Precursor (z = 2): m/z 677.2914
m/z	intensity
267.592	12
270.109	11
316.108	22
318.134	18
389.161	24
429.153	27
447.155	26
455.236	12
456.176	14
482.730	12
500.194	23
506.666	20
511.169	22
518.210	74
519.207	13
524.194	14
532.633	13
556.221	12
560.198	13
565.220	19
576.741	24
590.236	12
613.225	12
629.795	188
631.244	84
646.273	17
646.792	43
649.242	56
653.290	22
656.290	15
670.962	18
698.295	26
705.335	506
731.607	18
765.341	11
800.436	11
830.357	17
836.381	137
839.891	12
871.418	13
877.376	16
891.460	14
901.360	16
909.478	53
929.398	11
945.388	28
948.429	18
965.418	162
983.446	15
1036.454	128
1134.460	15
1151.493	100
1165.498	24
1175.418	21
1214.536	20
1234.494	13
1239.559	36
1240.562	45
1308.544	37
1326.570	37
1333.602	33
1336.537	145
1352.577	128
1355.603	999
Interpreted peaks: 705.335 [y7], 836.381 [y8], 965.418 [y9], 1036.454 [y10], 1151.493 [y11], 318.134 [b3], 389.161 [b4], 518.210 [b5], 649.242 [b6], 1134.460 [y11-NH3], 1234.494 [y12-H2O], 500.194 [b5-H2O], 631.244 [b6-H2O], 447.155 [int. DAEM]
Best candidate: TTDAEMPASESSK
P(correct): 0.90
Other possibilities: -
Chemical formula: C53H88N14O25S | Matched intensity: 36% | Backbone bonds with an ion: 5 of 12 | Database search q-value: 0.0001 | Protein match: LsmAD domain-containing protein (PDIGIT_LOCUS11403, A0A9W4ULP9) | Protein positions: 410-422 | Protein's organism: Periconia digitata | Neutral mass: 1352.568 Da | Residues whose order the peaks leave open: P7-K13

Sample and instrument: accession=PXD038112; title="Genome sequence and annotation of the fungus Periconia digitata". This one is from Periconia digitata. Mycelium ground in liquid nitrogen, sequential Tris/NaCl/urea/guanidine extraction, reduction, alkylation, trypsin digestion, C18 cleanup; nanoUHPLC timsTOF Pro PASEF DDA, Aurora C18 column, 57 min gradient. Conditions of this sample: strain: Y3 (CNCM I-4278); material: mycelium. The digesting enzyme was trypsin. The instrument in this experiment was timsTOF Pro.